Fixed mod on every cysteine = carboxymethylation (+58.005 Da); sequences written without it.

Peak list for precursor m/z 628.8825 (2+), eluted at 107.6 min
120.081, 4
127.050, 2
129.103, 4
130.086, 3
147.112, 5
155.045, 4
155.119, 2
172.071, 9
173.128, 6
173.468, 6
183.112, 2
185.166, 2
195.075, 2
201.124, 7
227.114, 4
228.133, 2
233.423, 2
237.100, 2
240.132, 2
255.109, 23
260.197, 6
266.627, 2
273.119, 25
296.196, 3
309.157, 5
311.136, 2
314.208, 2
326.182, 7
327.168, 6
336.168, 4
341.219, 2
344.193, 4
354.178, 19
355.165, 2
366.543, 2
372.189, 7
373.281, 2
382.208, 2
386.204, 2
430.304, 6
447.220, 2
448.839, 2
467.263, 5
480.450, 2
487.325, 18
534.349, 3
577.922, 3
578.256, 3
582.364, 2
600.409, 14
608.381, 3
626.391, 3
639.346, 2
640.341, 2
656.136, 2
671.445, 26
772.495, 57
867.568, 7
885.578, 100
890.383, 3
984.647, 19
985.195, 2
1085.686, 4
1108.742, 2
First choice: GNTVLTALGGILK
Certainty: 0.99
PTMs: none | Formula: C56H101N15O17 | Calculated mass: 1255.7500 Da | Matched intensity: 81% | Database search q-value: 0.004 | Observed mass: 1255.750 Da | Stretches of unproven order: G1-N2
Labelled peaks:
m/z 147.112: y1+
m/z 260.197: y2+
m/z 373.281: y3+
m/z 430.304: y4+
m/z 487.325: y5+
m/z 600.409: y6+
m/z 671.445: y7+
m/z 772.495: y8+
m/z 885.578: y9+
m/z 984.647: y10+
m/z 1085.686: y11+
m/z 172.071: b2+
m/z 273.119: b3+
m/z 372.189: b4+
m/z 129.103: y1-H2O+
m/z 130.086: y1-NH3+
m/z 867.568: y9-H2O+
m/z 534.349: y11-H2O++
m/z 155.045: b2-NH3+
m/z 255.109: b3-H2O+
m/z 354.178: b4-H2O+
m/z 355.165: b4-NH3+
m/z 467.263: b5-H2O+
m/z 639.346: b7-H2O+
m/z 344.193: a4+
m/z 173.128: internal TV-CO
m/z 183.112: internal TV-H2O
m/z 201.124: internal TV
m/z 228.133: internal LGG
m/z 296.196: internal TVL-H2O
m/z 314.208: internal TVL
m/z 341.219: internal LGGI

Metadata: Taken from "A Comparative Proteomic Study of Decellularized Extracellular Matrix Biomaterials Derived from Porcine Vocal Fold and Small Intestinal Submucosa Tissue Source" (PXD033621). The origin of the sample is Sus scrofa. Sample conditions: material: vocal fold; treatment: native (not decellularized). The digesting enzyme was trypsin. Which instrument? Orbitrap Fusion.